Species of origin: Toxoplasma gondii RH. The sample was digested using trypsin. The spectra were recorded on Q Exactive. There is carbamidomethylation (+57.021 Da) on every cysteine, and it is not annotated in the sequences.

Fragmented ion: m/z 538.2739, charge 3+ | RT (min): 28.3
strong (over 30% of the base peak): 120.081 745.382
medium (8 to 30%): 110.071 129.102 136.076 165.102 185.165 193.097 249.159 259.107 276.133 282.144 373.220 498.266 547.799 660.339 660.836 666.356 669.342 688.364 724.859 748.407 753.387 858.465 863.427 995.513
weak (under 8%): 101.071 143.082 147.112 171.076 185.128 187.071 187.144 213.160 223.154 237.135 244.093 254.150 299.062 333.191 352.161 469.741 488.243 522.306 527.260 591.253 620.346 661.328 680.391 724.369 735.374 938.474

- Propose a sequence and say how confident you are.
  1) FQQDVHLGSLDRPT, confident, 99%

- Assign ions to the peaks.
  immonium F at 120.081, y7 at 745.382, immonium H at 110.071, y12-NH3²⁺ at 660.836, y13-NH3²⁺ at 724.859, y9²⁺ at 498.266, y12-H2O²⁺ at 660.339, b2 at 276.133, y8 at 858.465, y12²⁺ at 669.342, y10²⁺ at 547.799, y6 at 688.364, y3 at 373.220, b2-NH3 at 259.107, y4 at 488.243, y13-H2O²⁺ at 724.369, DVH internal at 352.161, QD internal at 244.093, VH internal at 237.135, immonium Q at 101.071

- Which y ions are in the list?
  y3, y4, y6, y7, y8, y9, y10 and y12.

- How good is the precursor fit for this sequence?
  Computed m/z 538.2741, giving -0.4 ppm error.

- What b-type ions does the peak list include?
  b2.

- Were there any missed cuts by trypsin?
  None present.